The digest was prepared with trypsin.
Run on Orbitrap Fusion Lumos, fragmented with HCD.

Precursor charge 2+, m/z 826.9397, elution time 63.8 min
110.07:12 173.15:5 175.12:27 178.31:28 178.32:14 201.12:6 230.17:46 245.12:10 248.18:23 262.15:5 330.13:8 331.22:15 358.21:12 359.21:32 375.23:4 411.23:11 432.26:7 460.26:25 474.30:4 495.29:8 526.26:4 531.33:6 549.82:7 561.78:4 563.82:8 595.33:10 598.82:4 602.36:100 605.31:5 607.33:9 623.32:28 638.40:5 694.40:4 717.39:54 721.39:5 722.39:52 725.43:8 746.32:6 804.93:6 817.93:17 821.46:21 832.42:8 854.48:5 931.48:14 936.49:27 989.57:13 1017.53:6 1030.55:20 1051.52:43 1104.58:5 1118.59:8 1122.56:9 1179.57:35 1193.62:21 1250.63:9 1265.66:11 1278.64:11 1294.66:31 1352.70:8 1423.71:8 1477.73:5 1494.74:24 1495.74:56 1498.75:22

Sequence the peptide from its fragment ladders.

Neutral precursor mass: 1651.865 Da, from m/z 826.9397 at charge 2+.

Series: y; read from: C-terminus; start: water plus a proton (19.018):
y1 175.12: +156.10 = R
y2 262.15: +87.03 = S
y3 375.23: +113.08 = L/I
y4 474.30: +99.07 = V
y5 531.33: +57.03 = G
y6 602.36: +71.03 = A
y7 717.39: +115.03 = D
y8 832.42: +115.03 = D
y9 931.48: +99.06 = V
y10 1030.55: +99.07 = V
y11 1193.62: +163.07 = Y
y12 1294.66: +101.04 = T
MH+ - last y ion: 358.21 = E with the terminal +229.16

The b series is read from the N-terminus and starts from a proton (1.007):
b1 359.21: +358.20 = E with the terminal +229.16
b2 460.26: +101.05 = T
b3 623.32: +163.06 = Y
b4 722.39: +99.07 = V
b5 821.46: +99.07 = V
b6 936.49: +115.03 = D
b7 1051.52: +115.03 = D
b8 1122.56: +71.04 = A
b9 1179.57: +57.01 = G
b10 1278.64: +99.07 = V
Going from the last b ion to the whole peptide (MH+ minus water): 356.22 = a stretch that the mass alone does not identify

The peptide [+229.1629]-ETYVVDDAGVLSR is the match, with a theoretical mass of 1651.862 Da. The ladders do not distinguish L from I.

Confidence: very high
Explained peaks:
| m/z | ion |
|---|---|
| 175.12 | y1+ |
| 262.15 | y2+ |
| 375.23 | y3+ |
| 474.30 | y4+ |
| 531.33 | y5+ |
| 602.36 | y6+ |
| 717.39 | y7+ |
| 832.42 | y8+ |
| 931.48 | y9+ |
| 1030.55 | y10+ |
| 1193.62 | y11+ |
| 1294.66 | y12+ |
| 359.21 | b1+ |
| 460.26 | b2+ |
| 623.32 | b3+ |
| 722.39 | b4+ |
| 821.46 | b5+ |
| 936.49 | b6+ |
| 1051.52 | b7+ |
| 1122.56 | b8+ |
| 1179.57 | b9+ |
| 1278.64 | b10+ |
| 245.12 | y2-NH3+ |
| 358.21 | y3-NH3+ |
| 605.31 | b3-H2O+ |
| 331.22 | a1+ |
| 432.26 | a2+ |
| 595.33 | a3+ |
| 694.40 | a4+ |
| 817.93 | precursor-H2O++ |
| 201.12 | int(LS) |
| 330.13 | int(VDD) |
| 230.17 | cleaved tag |